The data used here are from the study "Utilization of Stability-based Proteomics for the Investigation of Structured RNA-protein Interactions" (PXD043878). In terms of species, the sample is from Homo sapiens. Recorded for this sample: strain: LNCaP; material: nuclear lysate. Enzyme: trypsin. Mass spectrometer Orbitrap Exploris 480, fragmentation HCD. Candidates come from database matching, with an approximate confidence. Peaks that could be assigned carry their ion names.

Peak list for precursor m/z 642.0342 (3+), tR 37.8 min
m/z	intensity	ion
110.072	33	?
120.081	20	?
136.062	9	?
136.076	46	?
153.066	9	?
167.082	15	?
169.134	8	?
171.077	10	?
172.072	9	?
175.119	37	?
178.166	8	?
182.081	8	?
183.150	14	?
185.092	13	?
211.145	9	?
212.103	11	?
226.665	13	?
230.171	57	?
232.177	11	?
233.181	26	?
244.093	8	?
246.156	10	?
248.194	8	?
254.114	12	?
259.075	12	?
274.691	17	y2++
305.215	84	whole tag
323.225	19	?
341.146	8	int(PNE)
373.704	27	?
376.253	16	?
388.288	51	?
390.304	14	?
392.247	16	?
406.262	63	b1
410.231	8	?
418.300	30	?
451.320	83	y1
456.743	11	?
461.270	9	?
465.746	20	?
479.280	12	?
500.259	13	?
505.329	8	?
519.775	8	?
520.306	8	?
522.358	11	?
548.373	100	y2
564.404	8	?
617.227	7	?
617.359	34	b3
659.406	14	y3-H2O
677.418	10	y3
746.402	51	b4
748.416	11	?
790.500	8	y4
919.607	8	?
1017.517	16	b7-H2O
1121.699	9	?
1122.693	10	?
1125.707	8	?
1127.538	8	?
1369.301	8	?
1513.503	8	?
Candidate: (tmtpro)-TPNETTSVLEPK(tmtpro) - 0.99
Formula: C72[13C]14H144N16[15N]4O28
Error: -0.1 ppm
Share of listed intensity explained: 39%
From protein: Arginine/serine-rich protein PNISR (PNISR, Q8TF01)
Species: Homo sapiens
Measured neutral mass: 1923.081 Da